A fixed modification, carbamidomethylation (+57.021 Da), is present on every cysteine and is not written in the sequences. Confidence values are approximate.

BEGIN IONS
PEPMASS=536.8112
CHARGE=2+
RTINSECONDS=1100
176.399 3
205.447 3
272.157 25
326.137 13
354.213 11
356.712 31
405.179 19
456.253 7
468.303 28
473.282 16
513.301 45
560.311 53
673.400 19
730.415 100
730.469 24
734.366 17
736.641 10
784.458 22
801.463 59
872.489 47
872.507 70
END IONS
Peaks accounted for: 473.282 = y4; 560.311 = y5 +S; 673.400 = y6 +L; 730.415 = y7 +G; 801.463 = y8 +A; 872.489 = y9 +A; 272.157 = b3 +TVA; 513.301 = b6 +AGL; 784.458 = b9 +SLA; 456.253 = y4-17; 356.712 = y7-18^2+
Peptide matches:
  TVAAGLSLANR (0.99)
Elemental formula: C45H81N15O15 | Calculated mass: 1071.6037 Da | Error: +3.9 ppm | Explained intensity: 68% | Bond coverage: 7 of 10 | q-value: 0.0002 | Observed mass: 1071.608 Da | Stretches of unproven order: T1-V2, L8-A9, N10-R11

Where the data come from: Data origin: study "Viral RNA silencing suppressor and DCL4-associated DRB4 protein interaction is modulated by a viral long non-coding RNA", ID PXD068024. Source species: Nicotiana benthamiana. The study searches for host protein partners of the beet necrotic yellow vein virus silencing suppressor p14 in Nicotiana benthamiana leaves. Partners were captured by anti-Flag immunoprecipitation of transiently expressed Flag-p14 (against untagged p14) and by TurboID proximity labelling of TurboID-EYFP-p14 (against TurboID-EYFP), three biological replicates per construct, followed by LC-MS/MS. Recorded for this sample: material: leaf; treatment: TurboID-EYFP-p14 (bait); extract: streptavidin enrichment of biotinylated proteins; dose: 200 µM biotin; time: 40 h post-infiltration plus 6 h biotin; method: timsTOF Pro 2, DDA. Digestion: trypsin.